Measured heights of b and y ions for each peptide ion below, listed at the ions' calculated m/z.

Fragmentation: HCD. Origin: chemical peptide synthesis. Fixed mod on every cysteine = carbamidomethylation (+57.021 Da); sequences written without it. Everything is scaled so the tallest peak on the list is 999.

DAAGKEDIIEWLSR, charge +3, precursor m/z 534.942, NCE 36
175.119	192	y1
187.071	216	b2
258.108	41	b3
262.151	289	y2
281.161	8	y4 2+
315.130	27	b4
344.151	7	b7 2+
375.235	371	y3
443.225	42	b5
561.314	832	y4
572.267	107	b6
644.848	30	y10 2+
671.338	5	b12 2+
687.294	470	b7
690.357	999	y5
708.878	23	y12 2+
744.396	7	y13 2+
800.378	390	b8
803.441	258	y6
913.463	42	b9
916.525	60	y7
1031.552	88	y8
1042.505	29	b10
1160.595	79	y9

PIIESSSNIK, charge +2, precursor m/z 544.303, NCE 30
147.113	65	y1
211.144	704	b2
260.197	27	y2
324.228	114	b3
374.240	22	y3
439.235	14	y8 2+
453.271	53	b4
461.272	26	y4
495.777	5	y9 2+
540.303	16	b5
548.304	61	y5
627.335	5	b6
635.336	233	y6
764.378	386	y7
828.410	25	b8
877.463	999	y8
941.494	13	b9
990.547	154	y9

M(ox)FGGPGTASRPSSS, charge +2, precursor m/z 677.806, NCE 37
106.050	19	y1
193.082	43	y2
280.114	27	y3
295.111	838	b2
352.133	447	b3
377.167	250	y4
409.154	106	b4
473.733	211	y10 2+
502.244	24	y11 2+
506.207	4	b5
533.268	121	y5
563.228	10	b6
620.300	354	y6
691.337	516	y7
792.385	278	y8
849.406	343	y9
946.459	826	y10
978.446	22	b10
1003.480	530	y11
1060.502	999	y12
1207.570	157	y13

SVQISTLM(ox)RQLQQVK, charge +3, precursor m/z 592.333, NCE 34
147.113	621	y1
187.108	754	b2
246.181	375	y2
315.166	560	b3
374.240	172	y3
428.250	57	b4
450.275	50	y7 2+
502.298	107	y4
515.282	66	b5
523.792	110	y8 2+
580.334	266	y9 2+
615.382	61	y5
616.330	45	b6
630.858	243	y10 2+
674.374	999	y11 2+
730.916	540	y12 2+
765.409	50	b13 2+
794.946	590	y13 2+
1347.741	54	y11

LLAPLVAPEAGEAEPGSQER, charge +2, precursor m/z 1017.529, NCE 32
175.119	39	y1
227.175	14	b2
298.213	48	b3
395.265	95	b4
508.349	42	b5
607.418	63	b6
673.326	358	y6
678.455	25	b7
678.805	106	y13 2+
714.323	34	y14 2+
802.369	36	y7
868.926	64	y17 2+
873.406	116	y8
1002.449	26	y9
1059.470	121	y10
1130.507	105	y11
1259.550	43	y12
1356.603	999	y13
1427.640	479	y14
1526.708	133	y15
1639.792	32	y16
1736.845	88	y17

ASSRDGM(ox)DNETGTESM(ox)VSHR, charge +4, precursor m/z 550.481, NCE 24
159.076	280	b2
361.150	93	b7 2+
399.210	96	y3
418.664	66	b8 2+
475.685	212	b9 2+
481.722	84	y8 2+
510.232	588	y9 2+
540.207	444	b10 2+
560.756	999	y10 2+
590.730	140	b11 2+
625.278	437	y11 2+
675.602	142	b19 3+
680.950	614	y18 3+
682.299	277	y12 2+
709.960	544	y19 3+
739.812	136	y13 2+

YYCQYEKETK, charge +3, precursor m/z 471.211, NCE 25
147.113	27	y1
248.160	108	y2
253.153	5	y4 2+
317.674	2	y5 2+
327.134	68	b2
377.203	13	y3
399.206	12	y6 2+
463.235	27	y7 2+
487.165	15	b3
505.298	33	y4
543.250	999	y8 2+
582.737	22	b8 2+
615.223	14	b4
624.782	877	y9 2+
633.261	5	b9 2+
634.341	28	y5
778.286	6	b5
797.404	59	y6
925.463	36	y7
1085.493	5	y8

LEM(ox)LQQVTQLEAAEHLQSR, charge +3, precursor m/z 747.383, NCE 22
175.119	26	y1
243.134	285	b2
390.169	401	b3
456.238	108	y8 2+
503.253	181	b4
577.302	62	y10 2+
631.312	192	b5
640.353	54	y5
691.855	531	y12 2+
741.389	789	y13 2+
759.371	111	b6
805.418	999	y14 2+
858.439	132	b7
869.448	931	y15 2+
911.469	44	y8
925.990	844	y16 2+
999.507	828	y17 2+
1087.545	37	b9

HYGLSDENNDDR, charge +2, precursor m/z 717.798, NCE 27
175.119	162	y1
290.146	348	y2
301.130	953	b2
358.151	81	b3
405.173	12	y3
471.235	160	b4
519.216	18	y4
539.226	15	y9 2+
558.267	31	b5
567.737	5	y10 2+
633.259	63	y5
649.268	137	y11 2+
673.294	89	b6
762.301	167	y6
802.337	29	b7
877.328	75	y7
916.380	12	b8
964.360	292	y8
1030.422	8	b9
1077.444	83	y9
1134.466	999	y10
1145.449	175	b10
1260.476	59	b11
1297.529	347	y11

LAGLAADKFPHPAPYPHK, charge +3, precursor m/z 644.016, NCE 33
147.113	264	y1
185.128	486	b2
191.116	23	y3 2+
242.150	999	b3
284.172	150	y2
321.174	44	y5 2+
355.234	86	b4
381.224	590	y3
405.219	142	y7 2+
426.271	34	b5
473.748	46	y8 2+
522.275	72	y9 2+
544.288	55	y4
561.309	92	b11 2+
595.809	98	y10 2+
612.335	67	b7
641.341	542	y5
645.354	73	b13 2+
659.856	180	y11 2+
712.378	147	y6
717.370	158	y12 2+
752.888	222	y13 2+
775.412	102	b15 2+
788.407	418	y14 2+
809.430	911	y7
844.949	90	y15 2+
873.460	341	y16 2+
887.499	109	b9
892.468	34	b17 2+
908.978	127	y17 2+
946.489	94	y8
1043.542	619	y9
1121.610	63	b11
1190.611	152	y10

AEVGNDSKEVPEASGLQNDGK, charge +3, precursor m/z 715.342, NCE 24
201.087	265	b2
204.134	40	y2
300.155	57	b3
409.704	47	y8 2+
433.204	47	y4
465.712	115	b9 2+
515.246	60	b10 2+
558.270	999	y11 2+
561.263	72	y5
563.772	29	b11 2+
586.247	30	b6
607.804	28	y12 2+
628.294	38	b12 2+
663.812	56	b13 2+
674.347	73	y6
731.368	144	y7
779.889	53	y15 2+
818.400	220	y8
837.402	41	y16 2+
889.437	152	y9
894.424	84	y17 2+
922.935	332	y18 2+
930.416	182	b9
972.469	264	y19 2+
1018.480	80	y10
1029.485	456	b10
1115.533	341	y11

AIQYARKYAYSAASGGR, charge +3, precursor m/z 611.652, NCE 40
175.119	449	y1
185.128	293	b2
232.140	48	y2
289.162	174	y3
313.187	157	b3
376.194	426	y4
447.231	556	y5
476.250	42	b4
497.777	26	b8 2+
518.268	560	y6
533.296	26	b9 2+
547.287	21	b5
565.783	20	y11 2+
605.300	999	y7
643.834	89	y12 2+
679.352	253	y13 2+
703.389	37	b6
760.884	612	y14 2+
768.363	425	y8
824.913	881	y15 2+
831.484	108	b7
839.401	390	y9
881.455	173	y16 2+
994.547	32	b8
1002.464	303	y10
1065.584	30	b9
1130.559	182	y11